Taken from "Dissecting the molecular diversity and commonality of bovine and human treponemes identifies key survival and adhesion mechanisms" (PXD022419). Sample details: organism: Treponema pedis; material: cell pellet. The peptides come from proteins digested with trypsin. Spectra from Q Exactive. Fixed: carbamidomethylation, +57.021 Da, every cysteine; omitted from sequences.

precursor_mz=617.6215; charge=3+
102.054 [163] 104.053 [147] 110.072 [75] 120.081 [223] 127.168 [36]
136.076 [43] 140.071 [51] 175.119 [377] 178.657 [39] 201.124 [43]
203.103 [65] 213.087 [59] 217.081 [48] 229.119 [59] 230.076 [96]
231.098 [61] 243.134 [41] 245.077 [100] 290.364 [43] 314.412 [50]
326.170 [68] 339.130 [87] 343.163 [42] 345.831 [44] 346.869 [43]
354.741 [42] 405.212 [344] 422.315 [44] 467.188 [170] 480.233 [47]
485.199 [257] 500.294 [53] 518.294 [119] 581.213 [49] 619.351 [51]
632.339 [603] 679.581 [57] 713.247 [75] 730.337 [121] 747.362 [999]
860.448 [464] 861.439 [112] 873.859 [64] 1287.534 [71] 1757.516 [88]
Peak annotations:
| m/z | ion |
|---|---|
| 102.054 | a_1 |
| 104.053 | imm. M |
| 175.119 | y_1 |
| 201.124 | ID-28 internal |
| 203.103 | a_2 |
| 213.087 | b_2-18 |
| 217.081 | DE-28 internal |
| 229.119 | ID internal |
| 230.076 | DN internal |
| 231.098 | b_2 |
| 243.134 | EL internal |
| 245.077 | DE internal |
| 343.163 | IDN internal |
| 405.212 | y_3 |
| 485.199 | b_5-18 |
| 518.294 | y_4 |
| 632.339 | y_5 |
| 730.337 | y_6-17 |
| 747.362 | y_6 |
| 860.448 | y_7 |
Top hit: ETGNTMDELIDNLTER (90%)
Modifications: none | Molecular formula: C74H123N21O32S | Explained intensity: 71% | Neutral mass: 1849.843 Da | Residues the ladder does not order: E1-T2, G3-L9, T14-E15